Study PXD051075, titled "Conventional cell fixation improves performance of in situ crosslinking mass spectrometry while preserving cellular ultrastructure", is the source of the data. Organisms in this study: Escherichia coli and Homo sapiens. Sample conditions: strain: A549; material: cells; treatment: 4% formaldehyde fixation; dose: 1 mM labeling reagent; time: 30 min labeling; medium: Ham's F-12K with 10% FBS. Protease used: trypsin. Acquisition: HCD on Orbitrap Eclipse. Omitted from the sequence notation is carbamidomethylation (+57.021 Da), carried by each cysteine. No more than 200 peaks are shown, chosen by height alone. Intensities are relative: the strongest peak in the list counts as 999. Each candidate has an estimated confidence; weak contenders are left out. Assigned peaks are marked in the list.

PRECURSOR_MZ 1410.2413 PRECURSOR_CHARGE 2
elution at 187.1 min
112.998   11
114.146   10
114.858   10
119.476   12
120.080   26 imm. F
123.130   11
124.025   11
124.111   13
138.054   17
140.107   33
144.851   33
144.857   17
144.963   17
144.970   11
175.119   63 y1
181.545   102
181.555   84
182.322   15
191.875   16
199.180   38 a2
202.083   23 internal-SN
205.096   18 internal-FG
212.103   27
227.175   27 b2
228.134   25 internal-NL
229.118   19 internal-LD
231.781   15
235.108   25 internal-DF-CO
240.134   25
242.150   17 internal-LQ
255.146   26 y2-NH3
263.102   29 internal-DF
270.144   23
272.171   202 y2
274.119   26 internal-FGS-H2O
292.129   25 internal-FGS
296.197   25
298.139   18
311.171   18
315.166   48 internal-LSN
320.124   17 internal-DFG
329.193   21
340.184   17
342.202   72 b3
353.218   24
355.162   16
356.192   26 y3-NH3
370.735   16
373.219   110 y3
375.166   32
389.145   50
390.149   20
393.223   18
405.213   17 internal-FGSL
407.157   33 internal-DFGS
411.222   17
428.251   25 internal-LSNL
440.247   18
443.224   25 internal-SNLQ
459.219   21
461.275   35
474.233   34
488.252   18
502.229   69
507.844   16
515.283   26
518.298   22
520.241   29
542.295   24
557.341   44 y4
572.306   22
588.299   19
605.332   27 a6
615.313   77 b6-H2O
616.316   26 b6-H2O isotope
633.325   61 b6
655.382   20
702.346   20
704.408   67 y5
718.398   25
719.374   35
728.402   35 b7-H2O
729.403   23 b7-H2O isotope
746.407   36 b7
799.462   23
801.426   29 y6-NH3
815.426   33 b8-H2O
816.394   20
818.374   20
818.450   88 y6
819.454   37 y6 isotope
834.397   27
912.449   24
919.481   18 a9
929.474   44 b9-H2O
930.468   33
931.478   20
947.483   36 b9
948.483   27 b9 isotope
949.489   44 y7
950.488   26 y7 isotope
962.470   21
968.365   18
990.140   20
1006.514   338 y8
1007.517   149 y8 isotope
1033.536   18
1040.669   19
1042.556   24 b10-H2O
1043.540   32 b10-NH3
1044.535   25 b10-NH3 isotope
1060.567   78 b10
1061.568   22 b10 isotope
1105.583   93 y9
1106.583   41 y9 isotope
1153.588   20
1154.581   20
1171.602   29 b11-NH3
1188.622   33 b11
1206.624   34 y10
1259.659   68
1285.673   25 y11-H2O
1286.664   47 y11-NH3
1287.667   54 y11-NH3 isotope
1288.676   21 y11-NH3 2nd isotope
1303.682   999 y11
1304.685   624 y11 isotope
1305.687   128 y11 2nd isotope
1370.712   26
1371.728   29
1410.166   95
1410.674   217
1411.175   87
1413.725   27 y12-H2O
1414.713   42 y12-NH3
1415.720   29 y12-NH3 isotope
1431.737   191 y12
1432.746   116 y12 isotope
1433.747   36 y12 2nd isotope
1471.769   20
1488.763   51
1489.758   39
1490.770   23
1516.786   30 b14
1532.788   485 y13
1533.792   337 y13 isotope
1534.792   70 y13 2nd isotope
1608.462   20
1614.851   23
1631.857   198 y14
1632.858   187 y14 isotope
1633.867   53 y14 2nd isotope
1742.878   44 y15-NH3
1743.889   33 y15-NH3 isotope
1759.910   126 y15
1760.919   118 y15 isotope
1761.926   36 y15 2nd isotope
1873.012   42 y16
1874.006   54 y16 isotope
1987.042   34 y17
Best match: LLDFGSLSNLQVTQPTVGMNFK[Propionyl]TPR [0.90]
Modifications: propionylation on K22
Formula: C126H203N33O38S
Calculated mass: 2818.4688 Da
Mass error: -0.2 ppm
Bonds covered: 21 of 24
Taxon: Homo sapiens
Precursor neutral mass: 2818.468 Da
Residues the ladder does not order: F4-S6